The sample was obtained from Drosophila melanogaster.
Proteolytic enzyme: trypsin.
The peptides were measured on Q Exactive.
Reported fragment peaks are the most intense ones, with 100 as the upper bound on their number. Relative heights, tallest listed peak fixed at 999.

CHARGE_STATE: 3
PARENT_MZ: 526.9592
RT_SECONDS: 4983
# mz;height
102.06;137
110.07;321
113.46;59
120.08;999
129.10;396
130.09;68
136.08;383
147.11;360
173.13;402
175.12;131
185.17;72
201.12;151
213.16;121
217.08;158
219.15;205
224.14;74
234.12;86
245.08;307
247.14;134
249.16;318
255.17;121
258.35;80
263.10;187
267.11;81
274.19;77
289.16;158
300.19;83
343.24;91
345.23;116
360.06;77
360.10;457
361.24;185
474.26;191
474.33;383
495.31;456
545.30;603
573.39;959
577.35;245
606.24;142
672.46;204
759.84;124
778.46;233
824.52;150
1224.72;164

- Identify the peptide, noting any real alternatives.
  VFDEDLSTVVLLTK
Estimated confidence: almost certain, 99%

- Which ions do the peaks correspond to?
  y1 at 147.11; y3 at 361.24; y4 at 474.33; y5 at 573.39; y6 at 672.46; b2 at 247.14; b5 at 606.24; y1-H2O at 129.10; y1-NH3 at 130.09; y3-H2O at 343.24; a2 at 219.15; internal-TVV at 300.19; internal-DED at 360.10; imm. E at 102.06; imm. F at 120.08

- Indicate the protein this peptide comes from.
  Prominin-like protein (promL, P82295), residues 654 to 667 (other genes whose proteins hold it: 1).

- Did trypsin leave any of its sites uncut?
  Zero missed sites.

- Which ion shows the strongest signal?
  Ion: imm. F. m/z: 120.08. Corresponds to the immonium ion of phenylalanine.

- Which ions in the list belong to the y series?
  y1, y3, y4, y5 and y6.